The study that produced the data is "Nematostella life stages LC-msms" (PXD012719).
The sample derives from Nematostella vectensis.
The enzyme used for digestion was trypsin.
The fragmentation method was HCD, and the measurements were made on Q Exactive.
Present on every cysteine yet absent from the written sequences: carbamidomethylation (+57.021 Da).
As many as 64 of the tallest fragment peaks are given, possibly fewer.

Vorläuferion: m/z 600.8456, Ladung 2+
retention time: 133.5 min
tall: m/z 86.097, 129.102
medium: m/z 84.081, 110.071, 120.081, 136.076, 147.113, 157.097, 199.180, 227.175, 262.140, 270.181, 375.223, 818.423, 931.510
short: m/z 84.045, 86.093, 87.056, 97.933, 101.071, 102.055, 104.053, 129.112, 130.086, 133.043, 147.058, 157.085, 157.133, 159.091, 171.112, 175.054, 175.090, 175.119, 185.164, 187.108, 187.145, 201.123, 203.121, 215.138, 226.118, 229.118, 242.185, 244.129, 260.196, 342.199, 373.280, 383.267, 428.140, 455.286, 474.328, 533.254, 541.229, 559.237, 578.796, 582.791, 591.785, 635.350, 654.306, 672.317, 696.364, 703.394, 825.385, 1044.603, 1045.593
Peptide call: (carb)-ILLDNDTLLK
Match probability: 90%
Modified residues: carbamylation on the N-terminus; Chemical formula: C53H93N13O18; Calculated monoisotopic mass: 1199.6762 Da; Backbone bonds with an ion: 8 of 9; Order not fixed by the main ion series: N5-D6
Peak identities: 84.081 immonium K-NH3, 86.097 immonium L/I, 87.056 immonium N, 129.102 a1, 130.086 y1-NH3, 147.113 y1, 157.097 b1, 187.145 internal-TL-CO, 199.180 internal-LL-CO, 201.123 internal-LD-CO, 215.138 internal-TL, 227.175 internal-LL, 229.118 internal-LD, 242.185 a2, 260.196 y2, 270.181 b2, 342.199 internal-LLD, 373.280 y3, 383.267 b3, 474.328 y4, 703.394 y6, 818.423 y7, 931.510 y8